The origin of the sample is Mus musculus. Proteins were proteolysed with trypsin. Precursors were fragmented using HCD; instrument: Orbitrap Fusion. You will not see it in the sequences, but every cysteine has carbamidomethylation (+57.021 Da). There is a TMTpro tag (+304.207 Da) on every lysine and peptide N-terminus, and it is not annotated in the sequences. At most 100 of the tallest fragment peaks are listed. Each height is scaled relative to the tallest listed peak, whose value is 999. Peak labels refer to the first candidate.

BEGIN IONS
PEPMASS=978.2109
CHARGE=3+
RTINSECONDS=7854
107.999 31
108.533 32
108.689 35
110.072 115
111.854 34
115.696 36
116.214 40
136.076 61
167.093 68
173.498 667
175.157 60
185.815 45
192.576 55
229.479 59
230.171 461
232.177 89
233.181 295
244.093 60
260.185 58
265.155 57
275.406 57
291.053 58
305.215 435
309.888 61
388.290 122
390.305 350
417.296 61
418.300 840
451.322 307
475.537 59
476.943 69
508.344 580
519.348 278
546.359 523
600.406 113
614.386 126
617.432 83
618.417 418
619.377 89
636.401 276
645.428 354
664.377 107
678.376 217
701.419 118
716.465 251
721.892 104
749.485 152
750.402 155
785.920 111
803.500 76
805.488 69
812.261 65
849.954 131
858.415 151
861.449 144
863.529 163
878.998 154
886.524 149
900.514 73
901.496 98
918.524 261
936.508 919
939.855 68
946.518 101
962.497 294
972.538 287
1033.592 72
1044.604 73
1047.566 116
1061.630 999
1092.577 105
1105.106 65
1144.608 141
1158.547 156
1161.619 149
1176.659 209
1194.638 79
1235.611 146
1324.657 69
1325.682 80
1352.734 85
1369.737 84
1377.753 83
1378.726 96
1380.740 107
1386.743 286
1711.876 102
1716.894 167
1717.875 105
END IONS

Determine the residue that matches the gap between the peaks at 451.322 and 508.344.
The separation is 57.022, consistent with glycine (G) at residue mass 57.021.

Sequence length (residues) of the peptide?
Number of residues: 18.

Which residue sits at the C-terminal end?
The residue is lysine (K).

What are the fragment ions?
136.076 (immonium Y) | 244.093 (int EN) | 305.215 (intact tag) | 390.305 (a1) | 418.300 (b1) | 451.322 (y1) | 508.344 (y2) | 546.359 (b2) | 617.432 (a3) | 619.377 (y3-NH3) | 636.401 (y3) | 645.428 (b3) | 716.465 (b4) | 749.485 (y4) | 803.500 (b5) | 863.529 (y5) | 878.998 (b10 2+) | 886.524 (y10 2+) | 900.514 (b6-H2O) | 901.496 (b6-NH3) | 918.524 (b6) | 936.508 (b11 2+) | 972.538 (prec-NH3 3+) | 1044.604 (y7-NH3) | 1047.566 (b7) | 1061.630 (y7) | 1092.577 (b14 2+) | 1144.608 (y15 2+) | 1161.619 (b8) | 1176.659 (y8)

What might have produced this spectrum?
LQVASDENYKDPTNLQGK
Probability correct: 99%

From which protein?
Spectrin alpha chain, non-erythrocytic 1 (Sptan1, P16546), residues 64 to 81.

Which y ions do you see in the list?
y1, y2, y3, y4, y5, y7, y8, y10 and y15.